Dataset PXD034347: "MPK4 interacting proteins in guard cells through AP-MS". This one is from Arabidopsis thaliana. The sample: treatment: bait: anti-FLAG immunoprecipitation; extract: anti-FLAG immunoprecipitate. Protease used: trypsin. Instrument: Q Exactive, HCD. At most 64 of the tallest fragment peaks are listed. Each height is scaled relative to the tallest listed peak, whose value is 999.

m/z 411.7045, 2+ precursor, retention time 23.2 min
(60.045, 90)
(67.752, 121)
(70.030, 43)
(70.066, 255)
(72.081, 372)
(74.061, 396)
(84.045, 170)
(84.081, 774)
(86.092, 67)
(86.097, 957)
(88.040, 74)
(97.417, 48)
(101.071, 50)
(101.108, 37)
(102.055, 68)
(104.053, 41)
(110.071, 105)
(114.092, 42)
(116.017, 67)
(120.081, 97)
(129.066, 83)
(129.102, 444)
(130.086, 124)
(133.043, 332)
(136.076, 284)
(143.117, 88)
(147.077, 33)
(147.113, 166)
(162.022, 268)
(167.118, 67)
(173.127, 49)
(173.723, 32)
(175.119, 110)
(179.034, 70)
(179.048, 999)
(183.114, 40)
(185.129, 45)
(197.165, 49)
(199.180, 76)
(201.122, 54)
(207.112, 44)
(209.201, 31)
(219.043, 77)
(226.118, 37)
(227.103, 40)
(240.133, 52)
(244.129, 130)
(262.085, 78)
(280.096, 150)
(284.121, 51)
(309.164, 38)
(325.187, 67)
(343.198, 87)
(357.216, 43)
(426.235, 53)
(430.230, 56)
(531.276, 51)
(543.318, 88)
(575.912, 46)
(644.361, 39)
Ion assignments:
y1 +C[+57.0215] 179.048
y2 +T 280.096
b2 +KD 244.129
b3 +V 343.198
b4 +S 430.230
b5 +L 543.318
b6 +T 644.361
y2-H2O 262.085
b2-H2O 226.118
b2-NH3 227.103
b3-H2O 325.187
a1 101.108
imm. S 60.045
imm. V 72.081
imm. T 74.061
imm. K-NH3 84.081
imm. L/I 86.097
imm. D 88.040
imm. C(cam) 133.043
Peptide call: KDVSLTC[+57.0215]
How sure: 0.98
Other contenders: none
Mods: carbamidomethylation on C7; Chemical formula: C33H59N9O13S; Calculated monoisotopic mass: 821.3953 Da; Precursor error: -1.0 ppm; Intensity explained: 56%; Cleavages seen: 5 of 6; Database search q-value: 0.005; Cleavage: one end was not made by the enzyme